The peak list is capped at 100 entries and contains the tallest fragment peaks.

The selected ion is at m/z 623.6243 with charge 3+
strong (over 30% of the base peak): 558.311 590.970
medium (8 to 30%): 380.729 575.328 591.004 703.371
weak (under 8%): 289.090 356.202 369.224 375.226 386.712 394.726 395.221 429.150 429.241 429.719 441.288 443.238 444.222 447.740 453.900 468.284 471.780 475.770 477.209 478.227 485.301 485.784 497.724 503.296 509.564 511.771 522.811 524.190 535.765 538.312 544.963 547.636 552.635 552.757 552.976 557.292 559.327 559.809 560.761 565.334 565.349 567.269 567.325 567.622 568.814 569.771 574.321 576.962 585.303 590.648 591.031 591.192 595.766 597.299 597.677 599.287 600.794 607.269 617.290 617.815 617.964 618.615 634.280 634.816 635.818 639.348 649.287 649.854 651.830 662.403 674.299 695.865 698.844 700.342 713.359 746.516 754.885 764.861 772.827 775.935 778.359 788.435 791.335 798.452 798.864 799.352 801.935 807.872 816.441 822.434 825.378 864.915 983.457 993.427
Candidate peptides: {"AAGRLS(ph)IHS(ph)LEAQSLR": "very strong"}
Formula: C72H127N25O29P2
Precursor mass error: -10.5 ppm
Matched intensity: 33%
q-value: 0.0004
Protein match: NADPH oxidase organizer 1 (NOXO1, Q8NFA2)
Measured neutral mass: 1867.851 Da
Order not fixed by the main ion series: A1-R4, L5-I7, Q13-S14, L15-R16
What each peak is: {"356.202": "b4", "394.726": "b8-H3PO4 2+", "443.238": "y8-H3PO4 2+", "478.227": "b9-H3PO4 2+", "503.296": "y4", "511.771": "y9-H3PO4 2+", "538.312": "b6-H3PO4", "560.761": "y9 2+", "574.321": "y5", "590.970": "prec-H3PO4 3+", "599.287": "b11-H3PO4 2+", "617.964": "prec-NH3 3+", "634.816": "b12-H3PO4 2+", "698.844": "b13-H3PO4 2+", "703.371": "y6", "791.335": "b14 2+", "798.452": "y7-H2O", "816.441": "y7", "983.457": "y8"}

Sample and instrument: The origin of the sample is Homo sapiens. Enzymatic digestion was performed using trypsin. Recorded on autoflex.